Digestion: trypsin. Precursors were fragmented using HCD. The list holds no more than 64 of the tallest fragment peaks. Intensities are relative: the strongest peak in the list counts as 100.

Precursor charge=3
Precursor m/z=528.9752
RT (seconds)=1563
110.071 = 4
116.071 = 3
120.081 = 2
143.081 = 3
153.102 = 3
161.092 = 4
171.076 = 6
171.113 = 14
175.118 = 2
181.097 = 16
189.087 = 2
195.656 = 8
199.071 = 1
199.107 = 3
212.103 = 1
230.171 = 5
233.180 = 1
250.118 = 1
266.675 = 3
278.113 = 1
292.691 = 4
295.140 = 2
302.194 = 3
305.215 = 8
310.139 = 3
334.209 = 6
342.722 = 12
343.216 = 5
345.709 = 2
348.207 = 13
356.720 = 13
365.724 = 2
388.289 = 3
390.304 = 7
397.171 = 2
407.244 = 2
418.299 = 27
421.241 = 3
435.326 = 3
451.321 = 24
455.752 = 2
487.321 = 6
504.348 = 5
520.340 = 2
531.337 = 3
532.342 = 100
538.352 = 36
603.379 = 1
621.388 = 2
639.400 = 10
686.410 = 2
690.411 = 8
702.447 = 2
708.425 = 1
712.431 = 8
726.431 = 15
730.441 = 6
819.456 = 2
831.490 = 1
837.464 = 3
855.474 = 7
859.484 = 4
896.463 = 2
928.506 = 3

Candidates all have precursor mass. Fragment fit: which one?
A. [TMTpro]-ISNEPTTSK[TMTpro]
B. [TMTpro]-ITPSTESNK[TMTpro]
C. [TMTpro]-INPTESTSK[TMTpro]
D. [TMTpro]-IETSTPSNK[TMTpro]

Option C.

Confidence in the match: confident, 99%
Matched peaks:
m/z 161.092: internal ST-CO
m/z 171.076: internal ST-H2O
m/z 171.113: internal PT-CO
m/z 181.097: internal PT-H2O
m/z 189.087: internal ST
m/z 199.107: internal PT
m/z 212.103: internal NP
m/z 305.215: tag ion
m/z 390.304: a1
m/z 418.299: b1
m/z 451.321: y1
m/z 504.348: a2
m/z 520.340: y2-H2O
m/z 532.342: b2
m/z 538.352: y2
m/z 621.388: y3-H2O
m/z 639.400: y3
m/z 702.447: a4
m/z 708.425: y4-H2O
m/z 712.431: b4-H2O
m/z 726.431: y4
m/z 730.441: b4
m/z 831.490: a5
m/z 837.464: y5-H2O
m/z 855.474: y5
m/z 859.484: b5
m/z 928.506: b6-H2O